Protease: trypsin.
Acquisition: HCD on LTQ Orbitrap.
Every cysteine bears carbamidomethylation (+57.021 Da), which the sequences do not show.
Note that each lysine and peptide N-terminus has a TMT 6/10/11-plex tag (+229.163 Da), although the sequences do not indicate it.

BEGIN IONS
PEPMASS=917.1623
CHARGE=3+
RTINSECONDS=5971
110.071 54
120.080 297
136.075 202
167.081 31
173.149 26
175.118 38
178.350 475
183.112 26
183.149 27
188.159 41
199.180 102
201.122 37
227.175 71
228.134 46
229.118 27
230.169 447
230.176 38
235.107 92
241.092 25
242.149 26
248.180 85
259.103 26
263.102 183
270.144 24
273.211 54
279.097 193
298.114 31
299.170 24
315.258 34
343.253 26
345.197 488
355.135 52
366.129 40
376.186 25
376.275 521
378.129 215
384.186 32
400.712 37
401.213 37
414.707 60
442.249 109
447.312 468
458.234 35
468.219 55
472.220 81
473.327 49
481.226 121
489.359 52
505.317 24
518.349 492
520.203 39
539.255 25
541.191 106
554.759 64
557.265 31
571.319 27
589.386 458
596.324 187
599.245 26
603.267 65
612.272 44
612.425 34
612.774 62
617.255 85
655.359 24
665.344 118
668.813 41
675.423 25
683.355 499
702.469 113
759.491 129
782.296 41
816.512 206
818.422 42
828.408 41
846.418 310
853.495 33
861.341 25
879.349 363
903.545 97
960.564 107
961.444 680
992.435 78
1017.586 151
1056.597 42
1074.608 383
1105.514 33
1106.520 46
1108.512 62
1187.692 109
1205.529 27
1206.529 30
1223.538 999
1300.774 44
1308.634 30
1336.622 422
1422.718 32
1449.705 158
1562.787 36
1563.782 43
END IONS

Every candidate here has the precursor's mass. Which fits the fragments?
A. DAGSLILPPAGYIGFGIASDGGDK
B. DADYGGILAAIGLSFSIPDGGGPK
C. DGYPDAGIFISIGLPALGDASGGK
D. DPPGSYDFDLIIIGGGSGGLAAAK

D. The counts of b and y ions that match are 3 for A, 4 for B, 2 for C and 24 for D.

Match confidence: near certain, 99%
Identified fragments: imm. F 120.080, imm. Y 136.075, int. LI-CO 199.180, int. DL-CO 201.122, int. LI 227.175, int. IGG 228.134, int. DL 229.118, cleaved tag 230.169, int. DF-CO 235.107, int. GLA 242.149, int. GGGS 259.103, int. DF 263.102, int. YD 279.097, int. GGLA 299.170, b_1 345.197, int. SYD 366.129, int. FDL 376.186, y_1 376.275, int. DFD 378.129, b_2 442.249, y_2 447.312, y_3 518.349, int. PGSYD 520.203, int. YDFD 541.191, y_4 589.386, b_4 596.324, int. PPGSYD 617.255, a_5 655.359, b_5-H2O 665.344, b_5 683.355, y_5 702.469, y_6 759.491, y_7 816.512, a_6 818.422, b_6-H2O 828.408, b_6 846.418, y_8 903.545, y_9 960.564, b_7 961.444, y_10 1017.586, y_11-H2O 1056.597, y_11 1074.608, b_8 1108.512, y_12 1187.692, b_9-H2O 1205.529, b_9-H2O 13C 1206.529, b_9 1223.538, y_13 1300.774, a_10 1308.634, b_10 1336.622, b_11 1449.705, b_12 1562.787, b_12 13C 1563.782